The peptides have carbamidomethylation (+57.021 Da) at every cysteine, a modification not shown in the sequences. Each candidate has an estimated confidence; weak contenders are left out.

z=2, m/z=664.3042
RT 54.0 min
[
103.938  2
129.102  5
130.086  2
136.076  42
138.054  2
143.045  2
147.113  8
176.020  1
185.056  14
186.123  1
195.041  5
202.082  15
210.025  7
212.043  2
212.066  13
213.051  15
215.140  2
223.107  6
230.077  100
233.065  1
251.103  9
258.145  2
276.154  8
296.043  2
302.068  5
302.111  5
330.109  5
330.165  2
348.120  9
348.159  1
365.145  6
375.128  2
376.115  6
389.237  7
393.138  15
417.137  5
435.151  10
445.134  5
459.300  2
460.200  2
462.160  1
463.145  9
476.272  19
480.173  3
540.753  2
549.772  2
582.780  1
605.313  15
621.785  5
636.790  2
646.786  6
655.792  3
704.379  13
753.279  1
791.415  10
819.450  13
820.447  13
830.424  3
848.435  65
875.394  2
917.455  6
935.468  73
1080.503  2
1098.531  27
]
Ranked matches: {"DNYSGSVESLEK": "firm"}
Mods: none
Calculated monoisotopic mass: 1326.5939 Da
Mass error: -0.1 ppm
Backbone bonds with an ion: 10 of 11
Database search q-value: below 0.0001
From protein: Capsular polysaccharide biosynthesis protein CpsC (BSQ49_04375, A0A3Q8CSL6)
Organism: Liquorilactobacillus hordei
Labelled peaks: 147.11 y1, 276.15 y2, 389.24 y3, 476.27 y4, 605.31 y5, 704.38 y6, 791.42 y7, 848.44 y8, 935.47 y9, 1098.53 y10, 549.77 y10(2+), 230.08 b2, 393.14 b3, 480.17 b4, 129.10 y1-H2O, 130.09 y1-NH3, 258.15 y2-H2O, 830.42 y8-H2O, 917.46 y9-H2O, 212.07 b2-H2O, 213.05 b2-NH3, 375.13 b3-H2O, 376.12 b3-NH3, 462.16 b4-H2O, 463.15 b4-NH3, 202.08 a2, 365.15 a3, 655.79 parent-NH3(2+), 223.11 internal YS-CO, 251.10 internal YS, 330.17 internal ESL, 136.08 imm(Y)

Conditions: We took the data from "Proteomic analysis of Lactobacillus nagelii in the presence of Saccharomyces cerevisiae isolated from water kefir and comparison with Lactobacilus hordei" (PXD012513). Conditions of this sample: organism: Liquorilactobacillus hordei; strain: TMW 1.1822; material: whole culture cells; treatment: none (single culture); time: 10 hour; medium: water kefir medium. The protease here was trypsin. Spectra were recorded on Q Exactive HF using HCD fragmentation.